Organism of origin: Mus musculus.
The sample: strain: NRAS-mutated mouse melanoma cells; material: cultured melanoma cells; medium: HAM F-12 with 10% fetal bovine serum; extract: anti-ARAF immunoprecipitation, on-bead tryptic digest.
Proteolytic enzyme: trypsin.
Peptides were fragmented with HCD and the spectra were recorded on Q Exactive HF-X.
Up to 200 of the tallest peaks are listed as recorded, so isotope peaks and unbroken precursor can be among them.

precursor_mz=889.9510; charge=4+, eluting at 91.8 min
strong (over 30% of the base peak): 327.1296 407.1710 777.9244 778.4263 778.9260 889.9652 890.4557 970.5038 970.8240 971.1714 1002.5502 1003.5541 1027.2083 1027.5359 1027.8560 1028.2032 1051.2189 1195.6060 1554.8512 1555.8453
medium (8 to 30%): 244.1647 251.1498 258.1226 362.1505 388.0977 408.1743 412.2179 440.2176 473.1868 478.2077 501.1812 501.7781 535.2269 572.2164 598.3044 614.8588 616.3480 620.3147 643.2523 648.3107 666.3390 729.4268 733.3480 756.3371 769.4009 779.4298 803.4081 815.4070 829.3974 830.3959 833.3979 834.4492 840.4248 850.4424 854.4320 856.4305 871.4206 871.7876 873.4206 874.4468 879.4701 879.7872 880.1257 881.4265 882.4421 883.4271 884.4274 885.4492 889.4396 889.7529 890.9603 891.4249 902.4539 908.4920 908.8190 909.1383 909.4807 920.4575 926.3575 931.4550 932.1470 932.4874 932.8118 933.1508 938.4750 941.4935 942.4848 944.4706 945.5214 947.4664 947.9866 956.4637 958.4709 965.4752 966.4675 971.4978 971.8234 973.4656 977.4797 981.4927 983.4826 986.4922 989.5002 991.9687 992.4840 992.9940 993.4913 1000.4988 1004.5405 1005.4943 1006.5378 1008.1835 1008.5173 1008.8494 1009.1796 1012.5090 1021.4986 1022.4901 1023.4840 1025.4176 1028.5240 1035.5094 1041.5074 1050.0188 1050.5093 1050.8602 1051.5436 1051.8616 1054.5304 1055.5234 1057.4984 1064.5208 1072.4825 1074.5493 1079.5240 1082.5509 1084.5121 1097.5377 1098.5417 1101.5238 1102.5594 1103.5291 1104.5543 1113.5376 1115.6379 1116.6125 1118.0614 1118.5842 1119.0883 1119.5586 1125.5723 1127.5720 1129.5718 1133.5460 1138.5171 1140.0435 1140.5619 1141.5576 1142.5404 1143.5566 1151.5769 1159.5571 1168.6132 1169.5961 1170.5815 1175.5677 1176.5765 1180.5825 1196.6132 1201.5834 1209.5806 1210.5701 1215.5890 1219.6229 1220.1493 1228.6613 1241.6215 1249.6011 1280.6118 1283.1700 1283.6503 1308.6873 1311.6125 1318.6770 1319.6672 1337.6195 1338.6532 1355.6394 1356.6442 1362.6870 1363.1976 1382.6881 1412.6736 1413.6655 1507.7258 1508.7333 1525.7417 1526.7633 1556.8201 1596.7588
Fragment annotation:
- 616.3480: y6
- 729.4268: y7
- 945.5214: y9
- 1002.5502: y10
- 501.7781: y10²⁺
- 1115.6379: y11
- 614.8588: y12²⁺
- 1554.8512: y15
- 777.9244: y15²⁺
- 834.4492: y16²⁺
- 1168.6132: y22²⁺
- 1283.1700: y24²⁺
- 1318.6770: y25²⁺
- 879.4701: y25³⁺
- 908.4920: y26³⁺
- 932.1470: y27³⁺
- 970.5038: y28³⁺
- 1008.1835: y29³⁺
- 1027.2083: y30³⁺
- 1050.8602: y31³⁺
- 407.1710: b3
- 478.2077: b4
- 535.2269: b5
- 648.3107: b6
- 769.4009: y15-NH3²⁺
- 1041.5074: b20-H2O²⁺
- 620.3147: a6
- 885.4492: prec-H2O⁴⁺
- 327.1296: int(PND)
- 408.1743: b3 M+1
- 778.4263: y15²⁺ M+1
- 778.9260: y15²⁺ M+2
- 779.4298: y15²⁺ M+3
- 908.8190: y26³⁺ M+1
- 932.4874: y27³⁺ M+1
- 1003.5541: y10 M+1
- 1008.5173: y29³⁺ M+1
- 1008.8494: y29³⁺ M+2
- 1009.1796: y29³⁺ M+3
- 1027.5359: y30³⁺ M+1
- 1555.8453: y15 M+1
Candidate: GYWAGLDASAQTTSHELTIPNDLIGCIIGRQGAK [0.90]
Mods: none | Elemental formula: C155H246N44O50S | Precursor mass error: -0.9 ppm | Bond coverage: 17 of 33 | Taxon: Mus musculus | Precursor neutral mass: 3555.775 Da | Residues whose order the peaks leave open: G1-W3, Q11-T12, T13-T18, P20-D22, C26-I27, G29-K34